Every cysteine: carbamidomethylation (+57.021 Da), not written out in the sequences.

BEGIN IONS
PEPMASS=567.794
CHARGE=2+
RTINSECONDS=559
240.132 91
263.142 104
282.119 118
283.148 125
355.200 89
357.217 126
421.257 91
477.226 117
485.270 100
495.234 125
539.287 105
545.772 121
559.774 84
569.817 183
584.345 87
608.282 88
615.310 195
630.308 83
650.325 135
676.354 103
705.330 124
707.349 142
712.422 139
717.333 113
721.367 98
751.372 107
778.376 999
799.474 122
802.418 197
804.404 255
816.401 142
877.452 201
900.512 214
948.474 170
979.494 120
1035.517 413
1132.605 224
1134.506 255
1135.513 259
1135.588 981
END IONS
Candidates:
1. VSAVYQDQPK [99%]
Mods: none
Chemical formula: C50H79N13O17
Matched intensity: 30%
Cleavages seen: 5 of 9
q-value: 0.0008
Measured neutral mass: 1133.573 Da
Order taken from the database: Q6-K10
Labelled peaks: 778.376 is y6, 1035.517 is y9, 877.452 is y7, 615.310 is y5, 948.474 is y8, 357.217 is b4, 240.132 is b3-H2O, 355.200 is y3-NH3

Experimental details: Digest: trypsin. The instrument used was timsTOF Pro.